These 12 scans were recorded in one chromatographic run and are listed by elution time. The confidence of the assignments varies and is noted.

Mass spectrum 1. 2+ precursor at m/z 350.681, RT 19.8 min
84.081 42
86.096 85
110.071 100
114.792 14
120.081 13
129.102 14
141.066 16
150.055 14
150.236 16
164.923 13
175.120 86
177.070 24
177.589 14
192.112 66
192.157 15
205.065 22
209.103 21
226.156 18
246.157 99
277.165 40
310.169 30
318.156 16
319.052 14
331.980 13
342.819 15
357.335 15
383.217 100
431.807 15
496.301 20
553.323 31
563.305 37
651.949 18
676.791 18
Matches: unidentified

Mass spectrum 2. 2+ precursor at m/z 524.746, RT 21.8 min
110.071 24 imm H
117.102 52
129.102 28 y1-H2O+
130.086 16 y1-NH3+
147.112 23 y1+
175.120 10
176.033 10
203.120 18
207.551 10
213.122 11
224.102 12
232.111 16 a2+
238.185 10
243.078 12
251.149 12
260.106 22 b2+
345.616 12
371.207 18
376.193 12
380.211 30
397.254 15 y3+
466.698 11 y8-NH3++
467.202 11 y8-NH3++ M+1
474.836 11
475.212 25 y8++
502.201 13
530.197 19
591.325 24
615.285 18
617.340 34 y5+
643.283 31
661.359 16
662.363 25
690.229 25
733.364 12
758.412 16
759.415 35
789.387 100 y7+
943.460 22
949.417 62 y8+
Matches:
1. VC[+57.0215]GDGYHIK | 90%
Molecular formula: C45H69N13O14S
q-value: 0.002

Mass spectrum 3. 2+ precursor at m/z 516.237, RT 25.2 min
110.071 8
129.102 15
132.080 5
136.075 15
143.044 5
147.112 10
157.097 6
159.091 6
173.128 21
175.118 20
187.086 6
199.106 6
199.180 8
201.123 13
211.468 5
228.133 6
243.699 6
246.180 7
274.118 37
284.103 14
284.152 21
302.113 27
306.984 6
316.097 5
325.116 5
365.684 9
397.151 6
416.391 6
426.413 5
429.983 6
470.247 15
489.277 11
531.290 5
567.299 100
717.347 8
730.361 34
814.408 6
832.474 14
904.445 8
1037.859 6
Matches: unassigned

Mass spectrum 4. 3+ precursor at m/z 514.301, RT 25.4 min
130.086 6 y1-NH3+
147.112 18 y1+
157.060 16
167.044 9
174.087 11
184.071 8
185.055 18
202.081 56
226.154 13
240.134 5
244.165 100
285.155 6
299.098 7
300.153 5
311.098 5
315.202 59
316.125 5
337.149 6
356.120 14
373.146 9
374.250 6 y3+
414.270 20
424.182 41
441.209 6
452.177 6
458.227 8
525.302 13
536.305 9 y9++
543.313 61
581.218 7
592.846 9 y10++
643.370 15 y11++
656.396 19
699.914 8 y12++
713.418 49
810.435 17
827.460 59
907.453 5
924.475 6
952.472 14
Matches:
1. AALTIAQNRIDARK | 90%
Molecular formula: C65H117N23O20
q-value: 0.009

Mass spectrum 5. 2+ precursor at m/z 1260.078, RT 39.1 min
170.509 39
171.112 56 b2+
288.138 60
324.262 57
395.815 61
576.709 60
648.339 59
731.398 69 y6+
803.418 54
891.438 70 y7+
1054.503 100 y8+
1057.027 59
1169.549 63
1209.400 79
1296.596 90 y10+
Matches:
1. GLESFGDQEFIQNYC[+57.0215]DKNNIK | 90%
Molecular formula: C109H163N29O38S
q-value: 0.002

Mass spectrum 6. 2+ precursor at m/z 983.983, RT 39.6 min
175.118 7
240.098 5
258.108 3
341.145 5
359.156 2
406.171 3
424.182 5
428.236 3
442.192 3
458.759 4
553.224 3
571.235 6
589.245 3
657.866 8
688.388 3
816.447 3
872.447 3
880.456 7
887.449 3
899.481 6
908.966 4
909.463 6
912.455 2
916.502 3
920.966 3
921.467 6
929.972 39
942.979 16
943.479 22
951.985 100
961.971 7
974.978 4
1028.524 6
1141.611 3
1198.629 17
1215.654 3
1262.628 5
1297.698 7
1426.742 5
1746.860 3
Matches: none found

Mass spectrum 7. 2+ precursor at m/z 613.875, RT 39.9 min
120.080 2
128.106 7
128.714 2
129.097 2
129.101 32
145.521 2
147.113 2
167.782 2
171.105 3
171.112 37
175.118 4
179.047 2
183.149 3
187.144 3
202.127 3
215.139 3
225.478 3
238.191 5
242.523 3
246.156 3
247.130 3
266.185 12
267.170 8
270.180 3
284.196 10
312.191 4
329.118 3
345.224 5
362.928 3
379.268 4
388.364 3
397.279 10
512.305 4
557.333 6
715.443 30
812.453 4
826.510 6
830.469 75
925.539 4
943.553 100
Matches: no peptide assigned

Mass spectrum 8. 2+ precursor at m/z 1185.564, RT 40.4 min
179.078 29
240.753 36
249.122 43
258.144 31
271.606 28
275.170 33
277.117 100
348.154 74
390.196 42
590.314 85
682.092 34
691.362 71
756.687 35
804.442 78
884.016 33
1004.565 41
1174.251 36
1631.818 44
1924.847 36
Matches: no reliable match

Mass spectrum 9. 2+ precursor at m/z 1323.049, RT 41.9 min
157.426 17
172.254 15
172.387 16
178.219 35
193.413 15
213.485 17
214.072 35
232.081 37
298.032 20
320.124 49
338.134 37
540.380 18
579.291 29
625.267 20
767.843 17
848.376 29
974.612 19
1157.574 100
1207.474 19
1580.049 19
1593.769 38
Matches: unknown

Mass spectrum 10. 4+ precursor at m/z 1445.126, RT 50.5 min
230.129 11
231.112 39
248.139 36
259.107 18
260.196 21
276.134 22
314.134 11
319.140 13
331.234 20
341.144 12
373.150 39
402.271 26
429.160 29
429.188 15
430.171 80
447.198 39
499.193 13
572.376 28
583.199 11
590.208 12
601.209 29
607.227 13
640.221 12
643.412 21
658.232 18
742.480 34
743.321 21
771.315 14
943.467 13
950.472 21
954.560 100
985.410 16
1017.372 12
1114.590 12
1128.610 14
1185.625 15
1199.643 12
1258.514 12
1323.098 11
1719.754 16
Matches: unassigned

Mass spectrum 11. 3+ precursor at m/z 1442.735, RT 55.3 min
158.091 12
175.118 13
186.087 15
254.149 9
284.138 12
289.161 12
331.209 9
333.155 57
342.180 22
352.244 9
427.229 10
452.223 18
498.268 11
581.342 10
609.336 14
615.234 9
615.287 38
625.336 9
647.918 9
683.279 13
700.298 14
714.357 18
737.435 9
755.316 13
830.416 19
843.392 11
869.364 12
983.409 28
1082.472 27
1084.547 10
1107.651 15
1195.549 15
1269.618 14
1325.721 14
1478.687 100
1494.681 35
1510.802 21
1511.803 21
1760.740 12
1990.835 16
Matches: unknown

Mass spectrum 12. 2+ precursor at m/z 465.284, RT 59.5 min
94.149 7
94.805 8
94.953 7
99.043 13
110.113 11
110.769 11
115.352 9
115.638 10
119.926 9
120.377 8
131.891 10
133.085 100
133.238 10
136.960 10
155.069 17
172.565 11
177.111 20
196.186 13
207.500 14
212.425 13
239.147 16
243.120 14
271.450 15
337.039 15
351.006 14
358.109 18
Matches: none found

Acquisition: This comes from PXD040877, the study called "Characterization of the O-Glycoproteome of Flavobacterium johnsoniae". Source species: Flavobacterium johnsoniae UW101. Experimental condition: strain: UW101; extract: SDS-PAGE gel bands, trypsin digest. For digestion, trypsin was used. Data acquired on Orbitrap Fusion Lumos.